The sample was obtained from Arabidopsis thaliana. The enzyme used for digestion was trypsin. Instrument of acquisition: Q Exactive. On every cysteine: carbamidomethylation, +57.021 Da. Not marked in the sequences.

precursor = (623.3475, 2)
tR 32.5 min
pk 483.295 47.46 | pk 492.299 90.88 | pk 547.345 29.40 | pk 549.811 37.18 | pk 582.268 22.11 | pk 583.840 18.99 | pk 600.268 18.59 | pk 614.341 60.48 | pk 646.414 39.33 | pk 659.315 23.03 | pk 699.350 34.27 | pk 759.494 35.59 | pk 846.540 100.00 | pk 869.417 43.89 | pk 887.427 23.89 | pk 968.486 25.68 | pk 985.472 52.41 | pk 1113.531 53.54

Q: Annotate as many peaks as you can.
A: 547.345 = y5 | 646.414 = y6 +V | 759.494 = y7 +L | 492.299 = y9^2 +HS | 549.811 = y10^2 +D | 699.350 = b6 | 887.427 = b8 +TS | 483.295 = y9-18^2 | 582.268 = b5-18 | 869.417 = b8-18 | 968.486 = b9-18 | 614.341 = p-18^2

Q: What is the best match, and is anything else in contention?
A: FDHSLVTSVLK [confident, 99%]

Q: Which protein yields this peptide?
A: Catalytic/ hydrolase (At2g35440, Q682E0), residues 118 to 128; it is shared, with other genes numbering 4.

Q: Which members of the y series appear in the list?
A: y5, y6, y7, y9 and y10.

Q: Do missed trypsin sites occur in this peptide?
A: No missed sites.

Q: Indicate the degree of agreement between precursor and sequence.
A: The error is +3.2 ppm, given a calculated m/z of 623.3455.